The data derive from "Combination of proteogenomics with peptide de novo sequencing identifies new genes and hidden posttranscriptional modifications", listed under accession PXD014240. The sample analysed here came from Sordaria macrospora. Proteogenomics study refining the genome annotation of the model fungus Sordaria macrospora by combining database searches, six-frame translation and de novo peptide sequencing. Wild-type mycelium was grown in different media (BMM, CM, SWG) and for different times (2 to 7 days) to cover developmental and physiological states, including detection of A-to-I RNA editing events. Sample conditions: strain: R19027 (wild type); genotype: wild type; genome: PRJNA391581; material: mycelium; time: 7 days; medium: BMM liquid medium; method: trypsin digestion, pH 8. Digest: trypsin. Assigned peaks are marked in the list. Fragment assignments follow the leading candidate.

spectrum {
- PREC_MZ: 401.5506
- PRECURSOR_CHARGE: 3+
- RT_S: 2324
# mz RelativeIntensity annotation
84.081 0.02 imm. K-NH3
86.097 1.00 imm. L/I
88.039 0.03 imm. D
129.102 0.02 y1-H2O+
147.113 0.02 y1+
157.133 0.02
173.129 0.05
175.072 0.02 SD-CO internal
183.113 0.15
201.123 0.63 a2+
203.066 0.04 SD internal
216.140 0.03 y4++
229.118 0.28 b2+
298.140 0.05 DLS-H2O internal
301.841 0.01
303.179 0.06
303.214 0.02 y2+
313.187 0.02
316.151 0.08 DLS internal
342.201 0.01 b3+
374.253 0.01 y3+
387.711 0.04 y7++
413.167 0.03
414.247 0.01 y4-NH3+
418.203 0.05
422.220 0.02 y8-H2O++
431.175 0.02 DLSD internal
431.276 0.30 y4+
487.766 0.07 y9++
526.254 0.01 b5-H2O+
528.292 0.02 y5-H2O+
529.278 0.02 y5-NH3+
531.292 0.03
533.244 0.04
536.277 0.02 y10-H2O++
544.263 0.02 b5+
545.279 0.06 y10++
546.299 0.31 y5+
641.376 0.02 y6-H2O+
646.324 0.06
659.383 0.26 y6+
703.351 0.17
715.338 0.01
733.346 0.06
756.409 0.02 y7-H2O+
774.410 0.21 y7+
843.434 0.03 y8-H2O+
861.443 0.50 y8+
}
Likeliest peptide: LDLSDLDGARK
Conf.: firm
Alternatives: none in contention
Formula: C50H87N15O19 | Calculated monoisotopic mass: 1201.6303 Da | Mass error: -0.2 ppm | Intensity explained: 85% | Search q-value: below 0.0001 | Precursor neutral mass: 1201.630 Da | Order not fixed by the main ion series: none